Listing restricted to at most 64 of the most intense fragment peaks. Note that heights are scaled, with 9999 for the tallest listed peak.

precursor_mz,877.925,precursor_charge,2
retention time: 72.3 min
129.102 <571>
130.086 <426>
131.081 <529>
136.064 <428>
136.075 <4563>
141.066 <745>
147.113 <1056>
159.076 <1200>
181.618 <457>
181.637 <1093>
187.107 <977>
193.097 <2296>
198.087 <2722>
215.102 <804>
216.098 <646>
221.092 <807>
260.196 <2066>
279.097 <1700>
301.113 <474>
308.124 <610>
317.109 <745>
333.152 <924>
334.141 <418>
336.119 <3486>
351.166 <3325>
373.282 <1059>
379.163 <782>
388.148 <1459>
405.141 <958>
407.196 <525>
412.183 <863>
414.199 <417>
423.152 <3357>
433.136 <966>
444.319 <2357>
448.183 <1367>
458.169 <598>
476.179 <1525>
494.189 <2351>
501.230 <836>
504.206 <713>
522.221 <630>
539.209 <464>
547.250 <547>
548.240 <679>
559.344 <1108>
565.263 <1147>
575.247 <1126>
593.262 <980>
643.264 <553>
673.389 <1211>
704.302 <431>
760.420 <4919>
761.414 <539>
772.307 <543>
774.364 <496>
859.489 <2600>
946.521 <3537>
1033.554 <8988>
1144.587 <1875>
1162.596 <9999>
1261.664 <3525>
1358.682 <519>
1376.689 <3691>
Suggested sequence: ASGYDVESSVSNDAILK (prob. 0.99)
Modified residues: none
Molecular formula: C74H119N19O30
Bonds covered: 15 of 16
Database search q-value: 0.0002
Peaks accounted for: y1 at 147.11; y2 at 260.20; y3 at 373.28; y4 at 444.32; y5 at 559.34; y6 at 673.39; y7 at 760.42; y8 at 859.49; y9 at 946.52; y10 at 1033.55; y11 at 1162.60; y12 at 1261.66; y13 at 1376.69; b2 at 159.08; b3 at 216.10; b4 at 379.16; b5 at 494.19; b6 at 593.26; y1-18 at 129.10; y1-17 at 130.09; y11-18 at 1144.59; y13-18 at 1358.68; b2-18 at 141.07; b3-18 at 198.09; b5-18 at 476.18; b6-18 at 575.25; a2 at 131.08; a4 at 351.17; a6 at 565.26; int(SV) at 187.11; int(GY-28) at 193.10; int(DV) at 215.10; int(GY) at 221.09; int(YD) at 279.10; int(NDA) at 301.11; int(SGY) at 308.12; int(SND) at 317.11; int(GYD) at 336.12; int(SNDA) at 388.15; int(NDAI) at 414.20; int(SGYD) at 423.15; Y immonium at 136.08

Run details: This sample is of Arabidopsis thaliana origin. The sample: genotype: DCS3 overexpression (HA tag); treatment: immunoprecipitation bait DCS3 (HA tag). The proteins were cleaved with trypsin. For these measurements the instrument was Orbitrap Fusion and fragmentation was done by HCD.